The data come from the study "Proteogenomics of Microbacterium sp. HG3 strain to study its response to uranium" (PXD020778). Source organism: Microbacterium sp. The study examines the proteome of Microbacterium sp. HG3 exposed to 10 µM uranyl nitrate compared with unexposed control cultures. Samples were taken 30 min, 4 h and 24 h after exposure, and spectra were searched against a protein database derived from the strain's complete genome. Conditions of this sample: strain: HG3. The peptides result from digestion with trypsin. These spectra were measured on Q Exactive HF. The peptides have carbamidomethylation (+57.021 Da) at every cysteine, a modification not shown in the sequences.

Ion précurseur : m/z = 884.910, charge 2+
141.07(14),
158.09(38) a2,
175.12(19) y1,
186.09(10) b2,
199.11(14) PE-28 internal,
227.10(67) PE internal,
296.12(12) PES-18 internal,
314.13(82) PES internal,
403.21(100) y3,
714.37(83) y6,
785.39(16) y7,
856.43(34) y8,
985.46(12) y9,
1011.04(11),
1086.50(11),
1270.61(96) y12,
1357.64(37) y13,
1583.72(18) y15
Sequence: NAPESPSTEAAPVDPMR (prob. 99%)
Intensity explained: 95%; Backbone bonds with an ion: 9 of 16; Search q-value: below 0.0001; Order taken from the database: N1-A2, P3-E4, P6-T8, P12-D14, P15-M16